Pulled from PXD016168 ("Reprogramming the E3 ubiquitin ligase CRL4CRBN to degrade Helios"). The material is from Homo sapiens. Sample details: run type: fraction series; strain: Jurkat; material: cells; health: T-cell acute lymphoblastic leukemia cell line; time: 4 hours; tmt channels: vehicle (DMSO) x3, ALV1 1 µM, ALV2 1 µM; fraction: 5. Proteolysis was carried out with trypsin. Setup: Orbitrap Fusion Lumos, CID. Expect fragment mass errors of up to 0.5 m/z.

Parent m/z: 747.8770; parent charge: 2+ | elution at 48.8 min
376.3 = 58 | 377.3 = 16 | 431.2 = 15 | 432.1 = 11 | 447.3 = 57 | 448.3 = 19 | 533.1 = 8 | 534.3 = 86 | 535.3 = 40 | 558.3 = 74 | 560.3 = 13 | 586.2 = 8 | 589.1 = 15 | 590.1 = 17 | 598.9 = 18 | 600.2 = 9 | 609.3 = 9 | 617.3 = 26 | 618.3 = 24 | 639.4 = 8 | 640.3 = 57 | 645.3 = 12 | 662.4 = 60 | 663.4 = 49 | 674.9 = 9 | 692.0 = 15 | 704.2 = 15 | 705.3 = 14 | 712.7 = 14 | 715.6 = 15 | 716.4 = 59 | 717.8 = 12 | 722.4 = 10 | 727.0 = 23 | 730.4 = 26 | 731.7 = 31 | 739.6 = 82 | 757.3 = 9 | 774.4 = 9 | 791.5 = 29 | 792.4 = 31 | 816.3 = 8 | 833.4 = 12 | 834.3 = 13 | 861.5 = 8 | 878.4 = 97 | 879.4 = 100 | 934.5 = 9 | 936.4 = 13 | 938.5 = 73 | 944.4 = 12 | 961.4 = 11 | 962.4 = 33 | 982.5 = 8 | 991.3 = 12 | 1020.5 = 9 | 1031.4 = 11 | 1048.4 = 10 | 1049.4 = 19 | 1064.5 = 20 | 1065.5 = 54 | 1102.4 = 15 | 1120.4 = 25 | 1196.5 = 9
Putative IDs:
* LGEMWSEQSAK(+229.16): 0.99
Mods: a TMT 6/10/11-plex tag on K11
Chemical formula: C62[13C]4H104N15[15N]O21S
Calculated monoisotopic mass: 1493.7387 Da
Error: +0.5 ppm
Bond coverage: 7 of 10
Protein: High mobility group protein B2 (HMGB2, P26583)
Protein positions: 129-139
Observed mass: 1493.739 Da
Order taken from the database: L1-M4
Ion assignments:
y1: 376.3
y1+i: 377.3
b4: 431.2
y2: 447.3
y2+i: 448.3
y3: 534.3
y3+i: 535.3
b5: 617.3
y4-17: 645.3
y4: 662.4
b6: 704.2
y5-17: 774.4
y5: 791.5
b7: 833.4
y6-17: 861.5
y6: 878.4
b8-17: 944.4
b8: 961.4
a9: 1020.5
b9-17: 1031.4
b9: 1048.4
y7: 1064.5
b10-17: 1102.4